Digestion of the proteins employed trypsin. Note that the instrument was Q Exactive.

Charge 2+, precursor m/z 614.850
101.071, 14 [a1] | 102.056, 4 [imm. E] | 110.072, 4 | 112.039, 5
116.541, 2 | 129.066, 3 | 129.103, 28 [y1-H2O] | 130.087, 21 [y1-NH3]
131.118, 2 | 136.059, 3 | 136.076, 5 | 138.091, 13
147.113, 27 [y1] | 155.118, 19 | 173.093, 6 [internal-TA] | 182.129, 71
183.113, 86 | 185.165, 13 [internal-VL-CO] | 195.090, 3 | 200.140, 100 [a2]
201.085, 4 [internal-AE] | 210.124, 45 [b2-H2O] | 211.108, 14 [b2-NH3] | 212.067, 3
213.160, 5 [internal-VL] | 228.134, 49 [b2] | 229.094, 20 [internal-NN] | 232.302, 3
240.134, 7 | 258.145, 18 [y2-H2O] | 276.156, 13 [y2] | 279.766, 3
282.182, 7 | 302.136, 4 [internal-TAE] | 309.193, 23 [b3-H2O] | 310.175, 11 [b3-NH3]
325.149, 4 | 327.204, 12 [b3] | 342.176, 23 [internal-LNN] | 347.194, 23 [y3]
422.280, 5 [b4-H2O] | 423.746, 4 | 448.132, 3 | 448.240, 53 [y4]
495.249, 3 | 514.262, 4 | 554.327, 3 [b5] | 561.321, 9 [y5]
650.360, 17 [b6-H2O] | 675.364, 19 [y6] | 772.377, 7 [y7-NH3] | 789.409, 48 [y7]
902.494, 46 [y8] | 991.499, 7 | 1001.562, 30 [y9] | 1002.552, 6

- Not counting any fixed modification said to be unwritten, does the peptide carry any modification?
  Modifications to report: none.

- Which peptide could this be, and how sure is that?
  QVVLNNLTAEK - 0.99

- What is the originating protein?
  Antigen p83/100 (TPE_2735, S5ZR96, Treponema pedis), residues 156 to 166.

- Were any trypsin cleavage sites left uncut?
  No, none.

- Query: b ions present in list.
  b2, b3 and b5.